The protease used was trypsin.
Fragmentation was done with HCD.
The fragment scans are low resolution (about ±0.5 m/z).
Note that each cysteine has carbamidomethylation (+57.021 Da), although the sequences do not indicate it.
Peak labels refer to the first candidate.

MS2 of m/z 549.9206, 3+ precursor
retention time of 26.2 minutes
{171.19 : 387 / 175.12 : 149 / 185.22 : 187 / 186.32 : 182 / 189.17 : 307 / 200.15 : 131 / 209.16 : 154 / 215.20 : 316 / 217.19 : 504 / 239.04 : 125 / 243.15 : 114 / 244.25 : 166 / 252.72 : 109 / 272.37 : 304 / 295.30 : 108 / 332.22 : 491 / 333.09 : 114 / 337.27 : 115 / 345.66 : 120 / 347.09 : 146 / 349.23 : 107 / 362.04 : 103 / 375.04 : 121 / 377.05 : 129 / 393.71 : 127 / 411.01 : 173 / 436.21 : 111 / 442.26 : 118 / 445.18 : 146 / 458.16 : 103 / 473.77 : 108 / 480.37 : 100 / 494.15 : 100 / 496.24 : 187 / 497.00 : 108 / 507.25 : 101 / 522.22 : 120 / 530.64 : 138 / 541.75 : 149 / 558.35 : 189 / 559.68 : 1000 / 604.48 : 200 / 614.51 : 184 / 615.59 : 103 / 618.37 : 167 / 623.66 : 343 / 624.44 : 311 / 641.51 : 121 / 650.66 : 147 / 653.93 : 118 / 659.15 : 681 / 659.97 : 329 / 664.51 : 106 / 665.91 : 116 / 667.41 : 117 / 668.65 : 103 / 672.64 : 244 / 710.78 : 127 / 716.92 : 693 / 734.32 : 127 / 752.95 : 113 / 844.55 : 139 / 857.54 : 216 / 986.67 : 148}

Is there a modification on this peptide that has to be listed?
Negative.

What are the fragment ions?
y1 175.12 | a2 189.17 | b2 217.19 | y2 272.37 | b3 332.22 | y8 2+ 473.77 | b9 2+ 480.37 | y10 2+ 559.68 | y5-H2O or y11-H2O 2+ 614.51 | y11 2+ 623.66 | y12 2+ 659.15

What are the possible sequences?
TDDAQGNQEGGFRPR, firm